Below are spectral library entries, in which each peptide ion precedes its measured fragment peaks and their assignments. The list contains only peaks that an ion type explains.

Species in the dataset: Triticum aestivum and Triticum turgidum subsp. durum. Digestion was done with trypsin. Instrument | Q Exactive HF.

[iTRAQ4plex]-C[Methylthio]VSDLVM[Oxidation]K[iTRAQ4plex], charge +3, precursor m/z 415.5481
145.109 : 10 tag ion;
266.110 : 3 a1;
291.214 : 18 y1;
294.107 : 12 b1;
374.251 : 44 y2-CH4SO;
393.172 : 6 b2;
438.250 : 29 y2;
462.197 : 4 b3-H2O;
473.318 : 5 y3-CH4SO;
480.206 : 7 b3;
537.318 : 2 y3;
577.217 : 5 b4-H2O;
595.232 : 100 b4;
708.311 : 10 b5
Reliability: 99%

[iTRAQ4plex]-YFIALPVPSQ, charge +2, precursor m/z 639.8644
101.071 : 37 immonium Q;
120.081 : 21 immonium F;
130.049 : 14 y1-NH3;
136.076 : 42 immonium Y;
145.109 : 21 tag ion;
147.076 : 47 y1;
234.108 : 49 y2;
308.173 : 19 b1;
331.160 : 100 y3;
455.240 : 54 b2;
540.325 : 23 a3;
568.325 : 66 b3;
752.446 : 48 b5
Reliability: 99%

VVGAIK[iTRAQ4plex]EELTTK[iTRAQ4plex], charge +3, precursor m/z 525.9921
129.102 : 4 int. VG-CO;
145.110 : 12 tag ion;
157.096 : 2 int. VG;
171.149 : 35 a2;
199.144 : 10 b2;
256.165 : 3 b3;
291.216 : 15 y1;
392.262 : 10 y2;
402.249 : 3 int. K[iTRAQ4plex]E;
493.311 : 11 y3;
514.348 : 5 int. GAIK[iTRAQ4plex];
606.390 : 7 y4;
625.387 : 7 y8++;
643.383 : 5 b11++;
864.480 : 4 y6;
1136.671 : 7 y7;
1359.808 : 10 y10-H2O;
1377.818 : 100 y10;
1476.887 : 15 y11
Reliability: 99%